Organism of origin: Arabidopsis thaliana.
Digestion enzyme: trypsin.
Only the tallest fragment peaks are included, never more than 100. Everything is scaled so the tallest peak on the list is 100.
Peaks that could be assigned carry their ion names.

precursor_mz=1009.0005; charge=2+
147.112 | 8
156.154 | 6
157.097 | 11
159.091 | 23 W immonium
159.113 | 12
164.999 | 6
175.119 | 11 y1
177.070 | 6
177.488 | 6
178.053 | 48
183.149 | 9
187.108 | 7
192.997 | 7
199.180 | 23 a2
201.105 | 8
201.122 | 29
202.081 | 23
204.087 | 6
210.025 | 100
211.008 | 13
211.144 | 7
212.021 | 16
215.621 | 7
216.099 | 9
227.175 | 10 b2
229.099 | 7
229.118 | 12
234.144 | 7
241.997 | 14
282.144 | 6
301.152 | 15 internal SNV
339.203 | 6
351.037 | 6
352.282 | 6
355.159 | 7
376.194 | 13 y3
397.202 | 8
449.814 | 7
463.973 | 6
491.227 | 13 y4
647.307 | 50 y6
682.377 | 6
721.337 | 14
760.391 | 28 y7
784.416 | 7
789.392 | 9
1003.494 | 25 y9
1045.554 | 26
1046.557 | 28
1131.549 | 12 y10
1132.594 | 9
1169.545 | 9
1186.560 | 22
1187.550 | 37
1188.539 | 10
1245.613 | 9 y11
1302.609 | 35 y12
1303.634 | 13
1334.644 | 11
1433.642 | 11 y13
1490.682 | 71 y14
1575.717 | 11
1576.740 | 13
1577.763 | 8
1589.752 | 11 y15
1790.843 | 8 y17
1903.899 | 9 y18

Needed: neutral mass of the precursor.
Taking the proton mass 1.00728 off the m/z and then multiplying by 2 gives 2015.986 Da.

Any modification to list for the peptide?
No, none to report.

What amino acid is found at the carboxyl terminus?
R, arginine.

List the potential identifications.
* LISNVGMGNQGWIGVDNSR - almost certain, 99%